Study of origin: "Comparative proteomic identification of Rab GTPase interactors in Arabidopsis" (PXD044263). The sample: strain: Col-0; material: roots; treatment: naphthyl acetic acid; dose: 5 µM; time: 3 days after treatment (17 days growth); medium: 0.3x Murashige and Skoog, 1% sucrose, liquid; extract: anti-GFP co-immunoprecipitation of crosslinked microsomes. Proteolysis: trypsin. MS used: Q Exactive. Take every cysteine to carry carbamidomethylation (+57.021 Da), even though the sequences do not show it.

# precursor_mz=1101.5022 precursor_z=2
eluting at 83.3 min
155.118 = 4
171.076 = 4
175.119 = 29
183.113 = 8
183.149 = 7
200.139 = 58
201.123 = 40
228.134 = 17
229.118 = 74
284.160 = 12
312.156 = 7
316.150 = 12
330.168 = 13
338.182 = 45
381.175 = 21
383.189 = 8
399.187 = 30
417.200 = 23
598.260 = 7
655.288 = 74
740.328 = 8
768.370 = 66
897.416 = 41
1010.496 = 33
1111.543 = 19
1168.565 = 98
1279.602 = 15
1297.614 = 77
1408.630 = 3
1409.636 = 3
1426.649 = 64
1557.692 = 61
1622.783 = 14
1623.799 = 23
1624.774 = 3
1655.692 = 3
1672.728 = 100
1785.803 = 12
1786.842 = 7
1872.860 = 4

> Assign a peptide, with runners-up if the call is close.
VETSIDMEEGTLEIGMEYR
Chance of being right: 99%

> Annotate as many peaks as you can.
y1 at 175.119, a2 at 201.123, b2 at 229.118, b3-H2O at 312.156, int. SID at 316.150, b3 at 330.168, y2 at 338.182, b4-H2O at 399.187, b4 at 417.200, y4 at 598.260, y5 at 655.288, y6 at 768.370, y7 at 897.416, y8 at 1010.496, y9 at 1111.543, y10 at 1168.565, y11-H2O at 1279.602, y11 at 1297.614, y12-H2O at 1408.630, y12-NH3 at 1409.636, y12 at 1426.649, y13 at 1557.692, y14-NH3 at 1655.692, y14 at 1672.728, y15 at 1785.803

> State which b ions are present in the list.
b2, b3 and b4.

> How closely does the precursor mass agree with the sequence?
The m/z calculates to 1101.5007, so the error is +1.4 ppm.